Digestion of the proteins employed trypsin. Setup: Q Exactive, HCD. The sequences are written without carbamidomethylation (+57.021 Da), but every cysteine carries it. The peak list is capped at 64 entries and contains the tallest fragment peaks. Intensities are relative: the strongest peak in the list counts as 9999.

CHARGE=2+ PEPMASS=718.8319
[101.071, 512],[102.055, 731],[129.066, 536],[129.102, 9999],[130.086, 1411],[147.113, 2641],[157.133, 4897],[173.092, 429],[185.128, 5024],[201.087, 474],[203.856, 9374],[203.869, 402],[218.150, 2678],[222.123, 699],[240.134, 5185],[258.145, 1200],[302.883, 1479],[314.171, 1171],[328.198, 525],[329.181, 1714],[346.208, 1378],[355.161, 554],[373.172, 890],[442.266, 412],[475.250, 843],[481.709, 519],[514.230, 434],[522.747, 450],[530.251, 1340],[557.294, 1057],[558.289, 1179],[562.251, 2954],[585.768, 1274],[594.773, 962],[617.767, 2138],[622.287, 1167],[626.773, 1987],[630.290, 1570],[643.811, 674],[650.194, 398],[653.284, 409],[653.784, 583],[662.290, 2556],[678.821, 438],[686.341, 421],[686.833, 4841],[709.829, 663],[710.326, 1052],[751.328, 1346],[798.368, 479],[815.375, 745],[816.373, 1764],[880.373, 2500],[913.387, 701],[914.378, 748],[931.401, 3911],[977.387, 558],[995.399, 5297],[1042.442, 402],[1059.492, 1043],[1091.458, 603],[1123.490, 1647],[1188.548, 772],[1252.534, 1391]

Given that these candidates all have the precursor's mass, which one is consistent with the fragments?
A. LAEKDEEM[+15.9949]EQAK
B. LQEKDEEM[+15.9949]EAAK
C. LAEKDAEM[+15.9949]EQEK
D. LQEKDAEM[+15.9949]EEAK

A; LAEKDEEM[+15.9949]EQAK.

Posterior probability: 99%
Explained peaks: 101.071 is Q immonium; 102.055 is E immonium; 129.102 is y1-H2O; 130.086 is y1-NH3; 147.113 is y1; 157.133 is a2; 173.092 is internal AE-CO; 185.128 is b2; 201.087 is internal AE; 218.150 is y2; 240.134 is internal EK-H2O; 258.145 is internal EK; 314.171 is b3; 328.198 is y3-H2O; 329.181 is y3-NH3; 346.208 is y3; 355.161 is internal EKD-H2O; 373.172 is internal EKD; 442.266 is b4; 475.250 is y4; 481.709 is b8++; 530.251 is y9-CH4SO++; 557.294 is b5; 558.289 is y5-CH4SO; 562.251 is y9++; 594.773 is y10-CH4SO++; 617.767 is y10-H2O++; 622.287 is y5; 626.773 is y10++; 630.290 is y11-CH4SO++; 653.284 is y11-H2O++; 653.784 is y11-H2O++ iso1; 662.290 is y11++; 686.341 is b6; 686.833 is p-CH4SO++; 709.829 is p-H2O++; 710.326 is p-NH3++; 751.328 is y6; 815.375 is b7; 816.373 is y7-CH4SO; 880.373 is y7; 931.401 is y8-CH4SO; 977.387 is y8-H2O; 995.399 is y8; 1059.492 is y9-CH4SO; 1091.458 is b9; 1123.490 is y9; 1252.534 is y10